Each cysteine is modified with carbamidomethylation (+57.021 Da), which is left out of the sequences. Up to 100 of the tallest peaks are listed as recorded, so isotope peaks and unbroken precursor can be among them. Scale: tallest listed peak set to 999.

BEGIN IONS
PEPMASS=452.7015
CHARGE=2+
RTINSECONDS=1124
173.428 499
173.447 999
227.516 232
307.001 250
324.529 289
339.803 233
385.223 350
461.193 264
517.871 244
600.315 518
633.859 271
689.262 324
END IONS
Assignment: GSCSQHTK
Estimated confidence: 90%
Mods: only the fixed ones | Chemical formula: C34H57N13O14S | Calculated mass: 903.3869 Da | Precursor mass error: +1.7 ppm | Explained intensity: 19% | Taxon: Mus musculus | Observed mass: 903.388 Da | Order not fixed by the main ion series: G1-C3, S4-Q5, H6-K8
Labelled peaks: 385.223 y(3), 600.315 y(5)

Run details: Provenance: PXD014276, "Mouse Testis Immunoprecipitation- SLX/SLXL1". The sample material stems from Mus musculus. Sample details: material: testis lysate; treatment: SLX/SLXL1 antibody immunoprecipitation. Digestion was done with trypsin. The spectra were recorded with HCD fragmentation.